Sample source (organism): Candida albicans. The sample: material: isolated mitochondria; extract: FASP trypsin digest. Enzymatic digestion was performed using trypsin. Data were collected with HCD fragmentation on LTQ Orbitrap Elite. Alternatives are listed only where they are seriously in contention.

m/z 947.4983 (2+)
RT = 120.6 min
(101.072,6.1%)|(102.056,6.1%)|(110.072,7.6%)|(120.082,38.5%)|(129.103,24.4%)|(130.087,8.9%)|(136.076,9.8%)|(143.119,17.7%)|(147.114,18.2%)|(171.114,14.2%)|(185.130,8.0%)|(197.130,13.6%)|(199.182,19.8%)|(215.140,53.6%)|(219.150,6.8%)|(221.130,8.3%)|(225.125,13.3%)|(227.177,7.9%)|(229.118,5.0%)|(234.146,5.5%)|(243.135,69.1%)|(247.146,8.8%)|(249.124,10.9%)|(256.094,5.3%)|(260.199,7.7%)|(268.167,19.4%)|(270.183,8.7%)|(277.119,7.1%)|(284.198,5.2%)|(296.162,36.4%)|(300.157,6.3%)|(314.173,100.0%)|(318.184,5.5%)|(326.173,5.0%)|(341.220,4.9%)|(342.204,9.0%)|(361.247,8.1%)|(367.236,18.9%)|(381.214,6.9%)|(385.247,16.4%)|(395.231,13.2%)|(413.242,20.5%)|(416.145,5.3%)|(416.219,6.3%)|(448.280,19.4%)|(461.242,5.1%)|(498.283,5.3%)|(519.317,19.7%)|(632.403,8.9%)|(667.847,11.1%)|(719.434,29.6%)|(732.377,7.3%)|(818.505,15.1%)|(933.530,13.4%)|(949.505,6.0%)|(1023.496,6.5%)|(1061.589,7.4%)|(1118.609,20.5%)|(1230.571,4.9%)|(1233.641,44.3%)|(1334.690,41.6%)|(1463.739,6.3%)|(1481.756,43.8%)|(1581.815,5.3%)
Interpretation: ELAVFTN[Deamidated]GQDVSLASTLK, probability 0.99
Formula: C83H136N20O30
Theoretical neutral mass: 1892.9731 Da
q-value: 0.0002
Taxon: Candida albicans
Measured neutral mass: 1892.982 Da
Explained peaks:
147.11,y1
260.20,y2
361.25,y3
448.28,y4
519.32,y5
632.40,y6
719.43,y7
818.51,y8
933.53,y9
1061.59,y10
1118.61,y11
1233.64,y12
1334.69,y13
667.85,y13++
1481.76,y14
243.14,b2
314.17,b3
413.24,b4
129.10,y1-H2O
130.09,y1-NH3
1463.74,y14-H2O
732.38,y14-H2O++
225.13,b2-H2O
296.16,b3-H2O
395.23,b4-H2O
102.06,a1
215.14,a2
385.25,a4
143.12,internal-AV-CO
171.11,internal-AV
185.13,internal-LA
219.15,internal-VF-CO
221.13,internal-FT-CO
247.15,internal-VF
249.12,internal-FT
284.20,internal-LAV
318.18,internal-AVF
416.15,internal-N[Deamidated]GQD
101.07,imm Q
120.08,imm F